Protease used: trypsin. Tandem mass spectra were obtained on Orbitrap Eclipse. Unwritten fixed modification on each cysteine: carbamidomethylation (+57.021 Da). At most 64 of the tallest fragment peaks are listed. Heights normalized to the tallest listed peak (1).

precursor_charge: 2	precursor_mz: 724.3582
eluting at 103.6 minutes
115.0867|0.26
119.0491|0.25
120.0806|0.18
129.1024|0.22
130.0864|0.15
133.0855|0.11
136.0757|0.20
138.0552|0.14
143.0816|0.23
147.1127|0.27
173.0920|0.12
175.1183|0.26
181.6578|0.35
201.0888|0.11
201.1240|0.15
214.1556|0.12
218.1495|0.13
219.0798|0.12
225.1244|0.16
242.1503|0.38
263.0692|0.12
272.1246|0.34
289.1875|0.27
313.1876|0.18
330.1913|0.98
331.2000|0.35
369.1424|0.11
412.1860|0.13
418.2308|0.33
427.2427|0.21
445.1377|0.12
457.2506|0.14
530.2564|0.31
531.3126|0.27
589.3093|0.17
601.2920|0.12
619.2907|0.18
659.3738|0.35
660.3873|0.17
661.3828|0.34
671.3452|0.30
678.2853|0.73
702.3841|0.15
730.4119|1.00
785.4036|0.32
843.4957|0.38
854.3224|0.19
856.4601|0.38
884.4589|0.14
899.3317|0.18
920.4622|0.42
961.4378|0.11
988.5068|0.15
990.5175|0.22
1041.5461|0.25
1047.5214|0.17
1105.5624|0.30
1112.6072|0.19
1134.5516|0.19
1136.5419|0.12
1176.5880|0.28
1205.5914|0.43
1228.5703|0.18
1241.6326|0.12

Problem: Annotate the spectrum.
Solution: 115.0867 = a2 | 129.1024 = y1-18 | 130.0864 = y1-17 | 143.0816 = b2 | 147.1127 = y1 | 201.1240 = y2-17 | 218.1495 = y2 | 272.1246 = b3 | 289.1875 = y3 | 313.1876 = internal IAQ | 418.2308 = y4 | 531.3126 = y5 | 659.3738 = y6 | 730.4119 = y7 | 843.4957 = y8 | 1105.5624 = y10 | 1176.5880 = y11 | 1241.6326 = y12-64

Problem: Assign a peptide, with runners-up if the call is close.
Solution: AAEADM[Oxidation]IAQIEAAK
How sure: 99%
Next best: none